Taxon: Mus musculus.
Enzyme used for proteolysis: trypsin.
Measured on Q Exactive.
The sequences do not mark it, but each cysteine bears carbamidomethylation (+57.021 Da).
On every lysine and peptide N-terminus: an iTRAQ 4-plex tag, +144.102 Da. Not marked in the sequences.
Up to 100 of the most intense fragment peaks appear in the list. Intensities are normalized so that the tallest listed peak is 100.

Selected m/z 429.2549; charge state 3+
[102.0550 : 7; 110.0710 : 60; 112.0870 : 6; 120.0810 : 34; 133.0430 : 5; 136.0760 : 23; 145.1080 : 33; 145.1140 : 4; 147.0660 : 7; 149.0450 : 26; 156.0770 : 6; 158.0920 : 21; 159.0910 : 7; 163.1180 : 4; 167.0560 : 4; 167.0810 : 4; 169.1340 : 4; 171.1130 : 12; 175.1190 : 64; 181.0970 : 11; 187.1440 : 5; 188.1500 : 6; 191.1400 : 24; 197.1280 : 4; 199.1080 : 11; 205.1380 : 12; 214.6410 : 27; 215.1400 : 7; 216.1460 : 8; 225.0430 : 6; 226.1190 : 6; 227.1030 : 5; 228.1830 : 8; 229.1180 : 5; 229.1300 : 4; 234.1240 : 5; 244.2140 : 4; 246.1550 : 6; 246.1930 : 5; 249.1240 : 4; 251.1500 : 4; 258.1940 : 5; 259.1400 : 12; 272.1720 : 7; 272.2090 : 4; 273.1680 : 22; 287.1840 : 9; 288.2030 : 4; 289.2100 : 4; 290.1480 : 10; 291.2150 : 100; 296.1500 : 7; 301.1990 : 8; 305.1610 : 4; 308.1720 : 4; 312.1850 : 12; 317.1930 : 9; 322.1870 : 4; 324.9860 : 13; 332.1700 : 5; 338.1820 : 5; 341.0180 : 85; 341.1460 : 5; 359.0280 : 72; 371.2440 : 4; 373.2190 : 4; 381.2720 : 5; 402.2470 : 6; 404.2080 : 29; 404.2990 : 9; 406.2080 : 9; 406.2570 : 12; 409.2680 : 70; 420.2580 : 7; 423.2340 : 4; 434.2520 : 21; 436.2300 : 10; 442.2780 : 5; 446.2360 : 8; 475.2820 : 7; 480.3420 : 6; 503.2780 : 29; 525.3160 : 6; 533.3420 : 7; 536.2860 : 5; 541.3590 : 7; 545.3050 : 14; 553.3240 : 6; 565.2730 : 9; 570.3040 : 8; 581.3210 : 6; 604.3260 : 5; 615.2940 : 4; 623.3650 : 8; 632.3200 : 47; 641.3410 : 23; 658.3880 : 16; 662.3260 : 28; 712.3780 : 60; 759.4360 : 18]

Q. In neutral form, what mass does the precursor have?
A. Computed: 1284.743 Da. Method: (m/z − 1.00728) × 3.

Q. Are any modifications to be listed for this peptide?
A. None.

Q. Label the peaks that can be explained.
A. [(291.2150, "y1"), (214.6410, "y2++"), (541.3590, "y3"), (273.1680, "b1"), (404.2080, "b2"), (503.2780, "b3"), (632.3200, "b4"), (615.2940, "b4-NH3"), (475.2820, "a3"), (604.3260, "a4"), (102.0550, "imm(E)"), (110.0710, "imm(H)"), (145.1080, "cleaved tag"), (215.1400, "y2++ isotope")]

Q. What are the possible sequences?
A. QMVEILHK - 0.99

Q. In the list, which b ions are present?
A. b1, b2, b3 and b4.

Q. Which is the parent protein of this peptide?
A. Glutaredoxin-3 (Glrx3, Q9CQM9), residues 166 to 173.

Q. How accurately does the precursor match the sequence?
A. The deviation from the calculated m/z of 429.2562 is -3.0 ppm.